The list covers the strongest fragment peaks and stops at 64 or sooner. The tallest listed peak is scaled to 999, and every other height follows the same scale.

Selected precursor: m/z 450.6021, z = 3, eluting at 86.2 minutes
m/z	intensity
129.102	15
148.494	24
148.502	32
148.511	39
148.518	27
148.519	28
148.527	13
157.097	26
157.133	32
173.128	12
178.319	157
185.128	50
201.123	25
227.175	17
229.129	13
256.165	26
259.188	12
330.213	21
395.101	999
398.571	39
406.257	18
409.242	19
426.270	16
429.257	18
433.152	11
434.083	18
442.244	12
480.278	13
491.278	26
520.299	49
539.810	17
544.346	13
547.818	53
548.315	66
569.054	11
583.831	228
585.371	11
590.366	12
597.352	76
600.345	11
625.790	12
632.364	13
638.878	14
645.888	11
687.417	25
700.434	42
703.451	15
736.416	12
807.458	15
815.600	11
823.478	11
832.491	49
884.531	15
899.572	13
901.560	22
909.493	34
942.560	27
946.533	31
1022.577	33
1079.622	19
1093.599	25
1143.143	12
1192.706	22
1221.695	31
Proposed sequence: GVVLASALVDHLR
How sure: very likely
Molecular formula: C60H104N18O17; Monoisotopic mass: 1348.7827 Da; Error: +1.3 ppm; Matched intensity: 18%; Measured neutral mass: 1348.784 Da
Annotation:
ion	m/z
a2	129.102
b2	157.097
b3	256.165
y11+++	398.571
z3	409.242
y9++	491.278
z10++	539.810
c6	544.346
y10++	547.818
y10++ 13C	548.315
y11++	597.352
z12++	638.878
z6	736.416
z7	807.458
y7	823.478
c10	942.560
c11	1079.622
c12	1192.706

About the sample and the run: The sample: organism: Homo sapiens; method: Orbitrap Fusion Lumos, trypsin digest, EThcD. The digesting enzyme was trypsin. Fragmentation type: EThcD.